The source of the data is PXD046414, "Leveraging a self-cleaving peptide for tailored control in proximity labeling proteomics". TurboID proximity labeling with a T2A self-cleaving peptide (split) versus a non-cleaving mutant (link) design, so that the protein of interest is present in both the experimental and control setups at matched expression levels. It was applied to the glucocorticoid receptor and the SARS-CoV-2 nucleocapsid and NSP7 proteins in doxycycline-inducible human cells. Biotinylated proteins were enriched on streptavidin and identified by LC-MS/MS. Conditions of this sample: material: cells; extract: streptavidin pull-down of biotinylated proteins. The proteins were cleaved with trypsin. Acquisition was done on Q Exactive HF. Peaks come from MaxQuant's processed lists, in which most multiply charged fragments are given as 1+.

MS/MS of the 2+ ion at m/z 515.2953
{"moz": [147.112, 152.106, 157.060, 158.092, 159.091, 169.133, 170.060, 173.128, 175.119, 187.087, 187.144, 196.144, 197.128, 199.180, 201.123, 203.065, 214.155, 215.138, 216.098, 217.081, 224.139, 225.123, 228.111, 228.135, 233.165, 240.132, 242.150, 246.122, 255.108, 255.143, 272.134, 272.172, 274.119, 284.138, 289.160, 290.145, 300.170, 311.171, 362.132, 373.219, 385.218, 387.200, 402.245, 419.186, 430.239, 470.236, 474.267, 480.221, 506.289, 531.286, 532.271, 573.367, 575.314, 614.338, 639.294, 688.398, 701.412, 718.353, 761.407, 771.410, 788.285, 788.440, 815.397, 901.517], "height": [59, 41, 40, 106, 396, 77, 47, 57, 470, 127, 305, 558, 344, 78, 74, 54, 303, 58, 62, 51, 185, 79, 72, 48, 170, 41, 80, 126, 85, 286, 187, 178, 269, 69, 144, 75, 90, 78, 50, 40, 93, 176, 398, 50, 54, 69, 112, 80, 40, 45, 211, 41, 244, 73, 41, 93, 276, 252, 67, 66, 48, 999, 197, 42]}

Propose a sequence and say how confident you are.
QLSWLINR
Assignment confidence: 99%

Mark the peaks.
ion	m/z
y1-NH3	158.092
imm(W)	159.091
int(LS-CO)	173.128
y1	175.119
int(LS)	201.123
a2	214.155
b2-H2O	224.139
b2-NH3	225.123
int(IN)	228.135
b2	242.150
int(SW-CO)	246.122
y2-NH3	272.134
int(SW)	274.119
y2	289.160
int(WL)	300.170
b3-H2O	311.171
y3-NH3	385.218
int(LSW)	387.200
y3	402.245
precursor-H2O++	506.289
y5	701.412
y6-NH3	771.410
y6	788.440
y7	901.517

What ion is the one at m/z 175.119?
The peak at m/z 175.119 is y1: the last residue (R), charge 1+.

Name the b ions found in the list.
b2.

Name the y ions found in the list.
y1, y2, y3, y5, y6 and y7.